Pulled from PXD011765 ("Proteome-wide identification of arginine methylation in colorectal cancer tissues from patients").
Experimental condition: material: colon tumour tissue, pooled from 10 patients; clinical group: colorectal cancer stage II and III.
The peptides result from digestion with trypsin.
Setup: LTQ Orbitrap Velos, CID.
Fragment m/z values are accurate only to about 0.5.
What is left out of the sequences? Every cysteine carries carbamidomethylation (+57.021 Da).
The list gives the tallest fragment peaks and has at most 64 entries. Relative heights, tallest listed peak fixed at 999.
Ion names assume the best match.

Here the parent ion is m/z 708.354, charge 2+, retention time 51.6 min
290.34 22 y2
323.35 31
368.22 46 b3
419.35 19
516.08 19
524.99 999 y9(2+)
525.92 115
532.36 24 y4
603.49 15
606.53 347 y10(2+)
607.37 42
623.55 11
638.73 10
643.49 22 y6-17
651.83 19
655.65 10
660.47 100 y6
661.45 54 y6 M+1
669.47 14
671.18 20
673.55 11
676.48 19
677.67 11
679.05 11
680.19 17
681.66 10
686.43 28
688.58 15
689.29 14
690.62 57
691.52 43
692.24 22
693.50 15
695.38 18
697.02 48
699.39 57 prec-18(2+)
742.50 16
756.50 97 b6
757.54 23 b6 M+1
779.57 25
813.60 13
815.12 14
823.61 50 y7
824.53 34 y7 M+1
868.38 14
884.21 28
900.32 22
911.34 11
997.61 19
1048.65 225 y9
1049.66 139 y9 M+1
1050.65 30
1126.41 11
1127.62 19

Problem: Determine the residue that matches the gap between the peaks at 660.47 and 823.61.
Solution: A gap of 163.14 fits tyrosine (Y), residue mass 163.06.

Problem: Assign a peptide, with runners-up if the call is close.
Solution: GFYPQYGALETR[+14.0157], very strong

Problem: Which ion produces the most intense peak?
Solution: m/z 524.99 is assigned as y9(2+), that is, the last 9 residues (PQYGALETR), charge 2+.